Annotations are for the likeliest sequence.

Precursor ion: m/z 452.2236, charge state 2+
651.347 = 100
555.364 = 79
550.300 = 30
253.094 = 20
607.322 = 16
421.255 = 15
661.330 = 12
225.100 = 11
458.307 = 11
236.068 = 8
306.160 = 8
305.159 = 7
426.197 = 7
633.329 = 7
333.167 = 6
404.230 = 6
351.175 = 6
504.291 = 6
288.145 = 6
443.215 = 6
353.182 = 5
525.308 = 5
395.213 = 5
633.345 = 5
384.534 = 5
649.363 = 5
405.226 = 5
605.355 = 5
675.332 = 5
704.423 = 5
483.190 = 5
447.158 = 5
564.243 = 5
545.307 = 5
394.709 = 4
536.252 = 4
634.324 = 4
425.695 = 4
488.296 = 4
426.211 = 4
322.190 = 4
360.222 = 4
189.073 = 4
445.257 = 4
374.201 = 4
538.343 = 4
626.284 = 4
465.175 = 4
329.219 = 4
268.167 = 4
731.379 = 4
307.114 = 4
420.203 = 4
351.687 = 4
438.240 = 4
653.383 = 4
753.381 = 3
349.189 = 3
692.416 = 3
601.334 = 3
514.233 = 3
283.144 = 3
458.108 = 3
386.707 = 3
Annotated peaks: 225.100 (a2) | 253.094 (b2) | 305.159 (y2-17) | 322.190 (y2) | 394.709 (y6^2) | 404.230 (y3-17) | 421.255 (y3) | 443.215 (p-18^2) | 465.175 (b4-18) | 483.190 (b4) | 550.300 (y4) | 564.243 (b5-18) | 633.329 (y5-18) | 634.324 (y5-17) | 651.347 (y5)
Top hit: DHTEVFR
Confidence in the match: firm
Monoisotopic mass: 902.4246 Da
Error: +8.9 ppm
Bond coverage: 5 of 6
Source protein: Myotubularin-related protein 5 (SBF1, O95248)
Position in protein: 141-147
Neutral mass: 902.433 Da
Peptide ends: one end was not made by the enzyme
Order not fixed by the main ion series: F6-R7

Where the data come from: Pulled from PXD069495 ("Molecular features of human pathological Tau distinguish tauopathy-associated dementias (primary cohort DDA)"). The biological source of the sample is Homo sapiens. Conditions of this sample: material: cerebral cortex; clinical group: Alzheimer disease; extract: sarkosyl-insoluble fraction. The protease used was trypsin. Note that the instrument was timsTOF Pro.